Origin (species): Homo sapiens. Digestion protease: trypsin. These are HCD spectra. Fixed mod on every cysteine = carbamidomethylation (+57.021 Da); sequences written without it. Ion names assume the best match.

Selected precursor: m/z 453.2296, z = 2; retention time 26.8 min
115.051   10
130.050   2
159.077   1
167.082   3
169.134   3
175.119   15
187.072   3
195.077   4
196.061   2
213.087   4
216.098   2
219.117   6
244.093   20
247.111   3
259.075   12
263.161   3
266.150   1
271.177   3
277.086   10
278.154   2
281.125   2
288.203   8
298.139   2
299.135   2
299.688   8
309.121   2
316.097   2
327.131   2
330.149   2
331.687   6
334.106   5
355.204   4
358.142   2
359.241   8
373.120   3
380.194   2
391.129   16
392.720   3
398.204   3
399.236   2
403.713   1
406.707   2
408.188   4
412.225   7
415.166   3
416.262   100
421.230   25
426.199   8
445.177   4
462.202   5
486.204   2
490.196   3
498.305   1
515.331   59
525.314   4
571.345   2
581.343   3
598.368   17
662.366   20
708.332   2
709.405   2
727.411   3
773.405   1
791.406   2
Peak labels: y1 175.119, y2 288.203, y3 359.241, y4 416.262, y5 515.331, y6 662.366, y6 2+ 331.687, y7 791.406, b2 115.051, b3 244.093, b4 391.129, b5 490.196, y2-NH3 271.177, y4-NH3 399.236, y5-NH3 498.305, y6-CH4SO 598.368, y6-CH4SO 2+ 299.688, y7-CH4SO 727.411, y7-H2O 773.405, b4-CH4SO 327.131, b4-H2O 373.120, b5-CH4SO 426.199, a3 216.098, a5 462.202, prec-CH4SO 2+ 421.230, int. GE-CO 159.077, int. GE 187.072, int. M(ox)V-CO 219.117, int. M(ox)V 247.111, int. EM(ox)-H2O 259.075, int. EM(ox) 277.086, int. GEM(ox)-H2O 316.097, int. GEM(ox) 334.106
Proposed sequence: GGEM(ox)VGAIR
Confidence in the match: very high
Molecular formula: C36H64N12O13S; Calculated mass: 904.4437 Da; Error: +1.1 ppm; Explained intensity: 83%; Cleavages seen: 7 of 8; Source protein: Tubulinyl-Tyr carboxypeptidase 2 (VASH2, Q86V25); Protein positions: 77-85; Organism: Homo sapiens; Observed mass: 904.445 Da; Residues whose order the peaks leave open: none